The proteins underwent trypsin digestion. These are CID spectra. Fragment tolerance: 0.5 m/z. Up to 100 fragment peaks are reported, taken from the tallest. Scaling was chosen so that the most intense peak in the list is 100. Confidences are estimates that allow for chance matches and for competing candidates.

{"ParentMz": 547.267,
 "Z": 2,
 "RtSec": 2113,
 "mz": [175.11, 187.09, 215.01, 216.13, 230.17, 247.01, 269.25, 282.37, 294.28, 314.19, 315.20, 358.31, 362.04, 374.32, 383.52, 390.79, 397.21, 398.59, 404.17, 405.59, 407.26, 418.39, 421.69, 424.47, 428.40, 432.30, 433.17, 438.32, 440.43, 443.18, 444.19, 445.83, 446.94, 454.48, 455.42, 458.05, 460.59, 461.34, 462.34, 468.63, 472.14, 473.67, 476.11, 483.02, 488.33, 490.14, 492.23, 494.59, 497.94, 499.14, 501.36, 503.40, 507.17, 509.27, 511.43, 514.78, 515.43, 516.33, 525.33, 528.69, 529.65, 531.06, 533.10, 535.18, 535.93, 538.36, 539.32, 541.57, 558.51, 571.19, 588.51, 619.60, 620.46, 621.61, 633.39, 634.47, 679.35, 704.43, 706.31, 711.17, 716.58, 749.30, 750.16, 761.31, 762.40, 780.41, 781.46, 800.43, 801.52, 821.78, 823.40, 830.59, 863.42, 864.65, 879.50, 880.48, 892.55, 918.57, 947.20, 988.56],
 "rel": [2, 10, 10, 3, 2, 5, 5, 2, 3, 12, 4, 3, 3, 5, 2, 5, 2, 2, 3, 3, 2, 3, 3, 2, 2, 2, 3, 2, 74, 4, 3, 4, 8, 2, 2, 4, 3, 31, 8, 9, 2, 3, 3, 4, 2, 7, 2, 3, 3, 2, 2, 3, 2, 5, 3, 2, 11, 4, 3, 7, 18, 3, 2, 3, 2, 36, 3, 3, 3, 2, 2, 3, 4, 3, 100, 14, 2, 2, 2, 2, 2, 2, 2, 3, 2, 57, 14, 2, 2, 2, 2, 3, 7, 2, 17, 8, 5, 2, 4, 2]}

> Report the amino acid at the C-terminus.
Lysine (K)

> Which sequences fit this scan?
DVVM[Oxidation]PEIM[Oxidation]K
Certainty: 0.99

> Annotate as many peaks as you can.
y2: 294.28
y3: 407.26
y5: 633.39
y6: 780.41
y7: 879.50
y7++: 440.43
b2: 215.01
b3: 314.19
b4: 461.34
b7: 800.43
b4-H2O: 443.18
a2: 187.09
prec-H2O++: 538.36
b4 13C: 462.34
y5 13C: 634.47
y6 13C: 781.46
y7 13C: 880.48

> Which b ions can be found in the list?
b2, b3, b4 and b7.

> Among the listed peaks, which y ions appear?
y2, y3, y5, y6 and y7.